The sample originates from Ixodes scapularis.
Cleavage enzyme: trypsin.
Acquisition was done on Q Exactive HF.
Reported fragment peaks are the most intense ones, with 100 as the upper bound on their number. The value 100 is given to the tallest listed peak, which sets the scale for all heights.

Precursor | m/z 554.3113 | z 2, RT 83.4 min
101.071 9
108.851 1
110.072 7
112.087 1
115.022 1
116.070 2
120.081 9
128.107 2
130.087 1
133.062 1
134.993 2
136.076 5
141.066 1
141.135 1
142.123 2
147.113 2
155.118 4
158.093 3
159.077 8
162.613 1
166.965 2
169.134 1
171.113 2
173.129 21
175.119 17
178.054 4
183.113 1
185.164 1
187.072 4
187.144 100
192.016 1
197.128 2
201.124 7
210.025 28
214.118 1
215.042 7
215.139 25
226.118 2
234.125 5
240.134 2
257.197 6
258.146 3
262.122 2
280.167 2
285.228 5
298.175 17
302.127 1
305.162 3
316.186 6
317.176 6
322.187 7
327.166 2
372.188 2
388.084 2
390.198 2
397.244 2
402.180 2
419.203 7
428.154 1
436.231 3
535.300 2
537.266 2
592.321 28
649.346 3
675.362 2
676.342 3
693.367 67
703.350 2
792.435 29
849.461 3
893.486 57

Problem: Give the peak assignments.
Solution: 187.144 a2+; 693.367 y6+; 893.486 y8+; 792.435 y7+; 592.321 y5+; 215.139 b2+; 173.129 TV-CO internal; 175.119 y1+; 298.175 b3-H2O+; 120.081 immonium F; 159.077 TG internal; 419.203 y3-NH3+; 322.187 y2+; 201.124 TV internal; 316.186 b3+; 305.162 y2-NH3+; 258.146 VTG internal; 158.093 y1-NH3+; 436.231 y3+; 676.342 y6-NH3+; 675.362 y6-H2O+; 535.300 y4+; 240.134 VTG-H2O internal; 372.188 TGVN internal; 197.128 b2-H2O+; 397.244 b4-H2O+; 112.087 immonium R-NH3; 214.118 VN internal; 183.113 TV-H2O internal; 141.066 TG-H2O internal

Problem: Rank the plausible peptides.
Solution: TLTVTGVNFR
P(correct): 99%

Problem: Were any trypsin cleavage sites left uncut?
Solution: No.

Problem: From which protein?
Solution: Putative sulfotransferase (A0A4D5RVG6), residues 157 to 166; number of other genes with the same peptide: 1.